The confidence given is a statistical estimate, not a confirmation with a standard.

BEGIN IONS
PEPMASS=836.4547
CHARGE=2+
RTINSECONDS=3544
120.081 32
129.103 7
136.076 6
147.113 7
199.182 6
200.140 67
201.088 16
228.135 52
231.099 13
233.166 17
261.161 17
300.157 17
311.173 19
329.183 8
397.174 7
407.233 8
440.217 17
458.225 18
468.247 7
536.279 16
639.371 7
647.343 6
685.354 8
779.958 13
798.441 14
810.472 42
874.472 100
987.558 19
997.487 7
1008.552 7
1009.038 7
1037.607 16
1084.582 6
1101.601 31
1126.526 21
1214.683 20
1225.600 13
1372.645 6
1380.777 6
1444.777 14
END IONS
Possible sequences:
1. NITELNLPQLEM[Oxidation]LK (99%)
Modified residues: oxidation on M12
Elemental formula: C73H126N18O24S
Monoisotopic mass: 1670.8913 Da
Error: +2.1 ppm
Share of listed intensity explained: 71%
Protein: Prefoldin subunit 5 (PFDN5, Q99471)
Position in protein: 6-19
Order not shown by the fragments: N1-I2, P8-L10, M12-L13
Assignments:
- y1 +K, 147.113
- y3 +M[Oxidation]L, 407.233
- y4 +E, 536.279
- y7 +PQL, 874.472
- y8 +L, 987.558
- y9 +N, 1101.601
- y10 +L, 1214.683
- y12 +TE, 1444.777
- b2 +NI, 228.135
- b3 +T, 329.183
- b4 +E, 458.225
- b6 +LN, 685.354
- b7 +L, 798.441
- y1-H2O, 129.103
- y7-CH4SO, 810.472
- y9-CH4SO, 1037.607
- y9-NH3, 1084.582
- y12-CH4SO, 1380.777
- b3-H2O, 311.173
- b4-H2O, 440.217
- a2, 200.140
- TE internal, 231.099
- PQLE internal, 468.247

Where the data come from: The biological material was derived from Homo sapiens. Fragmented by HCD.